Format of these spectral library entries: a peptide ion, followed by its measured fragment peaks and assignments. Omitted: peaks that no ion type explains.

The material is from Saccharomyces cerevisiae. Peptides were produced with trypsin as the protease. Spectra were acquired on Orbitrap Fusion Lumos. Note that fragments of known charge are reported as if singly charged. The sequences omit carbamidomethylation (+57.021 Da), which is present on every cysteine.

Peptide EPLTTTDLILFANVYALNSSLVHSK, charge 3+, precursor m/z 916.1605
186.09:4.4 = int(AN)
186.12:4.9 = int(NV-28)
187.14:5.8 = int(LT-28)
191.12:2.5 = int(FA-28)
197.13:2.8 = int(LT-18)
199.11:3.7 = a2
209.09:6.8 = b2-18
214.12:3.9 = int(NV)
215.14:5.0 = int(LT)
219.11:3.3 = int(FA)
225.10:2.5 = int(HS)
227.18:4.4 = int(LI)
234.15:8.9 = y2
261.16:3.2 = int(LF)
318.13:4.3 = int(TTD)
330.17:9.1 = int(TDL)
332.20:2.9 = int(LFA)
333.16:7.4 = int(FAN)
342.20:4.1 = int(DLI)
353.19:6.3 = y3-18
371.20:24.2 = y3
419.18:3.5 = int(TTTD)
423.22:14.8 = b4-18
431.22:3.7 = int(TTDL)
443.25:3.3 = int(TDLI)
446.24:3.4 = int(LFAN)
470.27:9.4 = y4
583.36:3.8 = y5
670.39:7.7 = y6
740.35:8.2 = b7-18
757.43:17.2 = y7
758.36:3.2 = b7
853.44:3.9 = b8-18
854.44:6.0 = y8-17
966.52:14.6 = b9-18
1055.59:44.1 = y10
1079.60:6.1 = b10-18
1097.61:31.3 = b10
1200.63:7.7 = y11-18
1218.65:100.0 = y11
1244.68:11.1 = b11
1317.71:14.7 = y12
1414.74:6.0 = y13-17
1431.76:28.2 = y13
1485.78:4.1 = y14-17
1502.80:22.9 = y14
1649.87:19.8 = y15
Confidence: 99%

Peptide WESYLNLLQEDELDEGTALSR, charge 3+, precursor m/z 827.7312
200.14:3.9 = int(LN-28)
201.12:6.7 = int(LS)
217.08:4.6 = int(ES)
227.07:4.3 = int(ED-18)
228.13:8.3 = int(LN)
229.12:4.0 = int(LD)
242.15:8.1 = int(LQ)
245.08:15.5 = int(ED)
258.11:8.6 = int(QE)
262.15:14.9 = y2
316.13:8.2 = b2
341.22:7.1 = int(LNL)
355.13:3.9 = int(QED-18)
356.11:7.4 = int(EDE-18)
364.18:3.7 = int(SYL)
373.14:5.4 = int(QED)
374.12:3.9 = int(EDE)
375.24:12.1 = y3
385.15:4.0 = b3-18
403.16:8.6 = b3
446.27:16.9 = y4
502.18:6.1 = int(QEDE)
547.32:14.0 = y5
548.21:3.6 = b4-18
604.34:60.5 = y6
679.31:4.6 = b5
715.37:9.8 = y7-18
733.39:49.1 = y7
776.33:13.4 = b6-17
793.35:12.3 = b6
830.40:12.3 = y8-18
848.41:100.0 = y8
888.43:3.6 = b7-18
889.41:15.7 = b7-17
906.44:24.7 = b7
943.48:10.0 = y9-18
961.50:44.8 = y9
1002.50:7.7 = b8-17
1072.53:11.9 = y10-18
1090.54:25.2 = y10
1187.56:8.7 = y11-18
1205.57:36.4 = y11
1316.60:15.8 = y12-18
1334.61:42.1 = y12
1444.66:18.3 = y13-18
1462.67:19.1 = y13
1503.68:4.0 = b12-17
1520.69:6.0 = b12
Confidence: 99%

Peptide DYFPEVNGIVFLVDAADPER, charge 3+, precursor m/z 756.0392
199.11:10.0 = int(PE-28)
227.10:16.4 = int(PE)
229.12:10.1 = int(EV)
251.10:56.5 = a2
279.10:61.7 = b2
384.19:18.3 = y3-17
401.21:100.0 = y3
426.17:11.3 = b3
516.24:20.2 = y4
587.28:24.8 = y5
610.32:15.8 = int(PEVNGI)
658.32:43.1 = y6
773.34:97.7 = y7
872.41:83.3 = y8
985.50:15.9 = y9
1132.57:61.3 = y10
Confidence: 99%

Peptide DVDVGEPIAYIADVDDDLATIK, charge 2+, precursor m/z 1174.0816
183.15:18.1 = int(PI-28)
187.11:21.8 = a2
211.14:18.4 = int(PI)
215.10:31.3 = b2
260.20:6.3 = y2
282.18:21.9 = int(PIA)
330.13:52.2 = b3
361.25:13.0 = y3
401.17:10.7 = int(DVGE)
429.20:9.0 = b4
432.28:7.4 = y4
445.25:15.3 = int(PIAY)
486.22:10.4 = b5
545.37:14.1 = y5
558.33:9.8 = int(PIAYI)
615.27:17.5 = b6
660.40:10.4 = y6
775.42:14.9 = y7
866.95:13.3 = y16^2+
890.45:21.6 = y8
989.52:19.0 = y9
1104.54:40.3 = y10
1288.67:50.6 = y12
1451.73:53.4 = y13
1522.77:48.8 = y14
1732.91:100.0 = y16
1918.97:12.0 = y18
Confidence: 99%